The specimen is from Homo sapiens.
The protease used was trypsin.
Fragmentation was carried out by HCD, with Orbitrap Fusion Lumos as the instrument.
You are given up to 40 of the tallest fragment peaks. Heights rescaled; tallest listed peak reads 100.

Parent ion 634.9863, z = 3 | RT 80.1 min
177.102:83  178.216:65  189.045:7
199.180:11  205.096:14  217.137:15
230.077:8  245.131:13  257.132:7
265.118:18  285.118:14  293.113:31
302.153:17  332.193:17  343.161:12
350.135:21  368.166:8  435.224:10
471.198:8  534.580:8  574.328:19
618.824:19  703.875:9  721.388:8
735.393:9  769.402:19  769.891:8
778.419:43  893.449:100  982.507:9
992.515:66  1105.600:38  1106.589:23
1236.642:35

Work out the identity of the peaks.
a2 (177.10) | b2 (205.10) | int(IM-CO) (217.14) | int(IM) (245.13) | int(YE-CO) (265.12) | int(YE) (293.11) | int(GIM) (302.15) | y3 (332.19) | int(YEG) (350.14) | y4 (574.33) | y10 2+ (618.82) | y12 2+ (703.88) | y6 (778.42) | y7 (893.45) | y8 (992.52) | y9 (1105.60) | y10 (1236.64)

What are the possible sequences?
GFYEGIMLVDGFK(gg)GQK (prob. 0.99)

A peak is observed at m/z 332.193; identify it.
m/z 332.193 represents y3, namely the last 3 residues (GQK), charge 1+.

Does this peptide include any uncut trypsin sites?
It has none.